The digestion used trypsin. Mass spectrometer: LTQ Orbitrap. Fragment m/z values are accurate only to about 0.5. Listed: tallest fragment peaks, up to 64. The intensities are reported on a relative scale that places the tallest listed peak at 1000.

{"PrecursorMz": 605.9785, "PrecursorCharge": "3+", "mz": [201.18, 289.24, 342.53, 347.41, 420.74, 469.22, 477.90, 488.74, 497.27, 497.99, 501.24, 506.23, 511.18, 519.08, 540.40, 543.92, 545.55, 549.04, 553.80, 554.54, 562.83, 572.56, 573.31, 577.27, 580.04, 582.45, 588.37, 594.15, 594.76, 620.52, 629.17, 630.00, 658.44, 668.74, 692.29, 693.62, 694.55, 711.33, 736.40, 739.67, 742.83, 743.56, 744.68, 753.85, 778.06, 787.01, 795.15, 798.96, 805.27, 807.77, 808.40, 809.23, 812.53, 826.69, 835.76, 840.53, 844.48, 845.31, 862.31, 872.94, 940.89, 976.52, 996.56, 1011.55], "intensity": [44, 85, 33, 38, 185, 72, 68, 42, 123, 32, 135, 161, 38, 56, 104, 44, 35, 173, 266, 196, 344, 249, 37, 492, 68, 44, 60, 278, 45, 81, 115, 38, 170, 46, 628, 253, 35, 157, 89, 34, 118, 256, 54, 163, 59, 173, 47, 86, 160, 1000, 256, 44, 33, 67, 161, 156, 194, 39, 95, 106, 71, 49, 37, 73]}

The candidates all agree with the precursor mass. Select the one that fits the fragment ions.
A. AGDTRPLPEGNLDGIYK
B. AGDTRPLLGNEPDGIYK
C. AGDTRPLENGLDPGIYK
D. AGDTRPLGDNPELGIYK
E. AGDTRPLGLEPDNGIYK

Answer: C (AGDTRPLENGLDPGIYK). Matched b and y ions by option: 14 for A, 13 for B, 24 for C, 10 for D and 13 for E.

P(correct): 99%
Explained peaks: 289.24 = y5^2; 420.74 = b8^2; 477.90 = b9^2; 488.74 = y9^2; 497.27 = b10-18^2; 501.24 = b5; 506.23 = b10^2; 562.83 = b11^2; 577.27 = y5; 620.52 = b12^2; 658.44 = y12^2; 668.74 = b13^2; 692.29 = y6; 711.33 = b7; 736.40 = y13^2; 753.85 = b15^2; 787.01 = y14^2; 805.27 = y7; 844.48 = y15^2; 862.31 = y8; 872.94 = y16^2; 976.52 = y9; 1011.55 = b10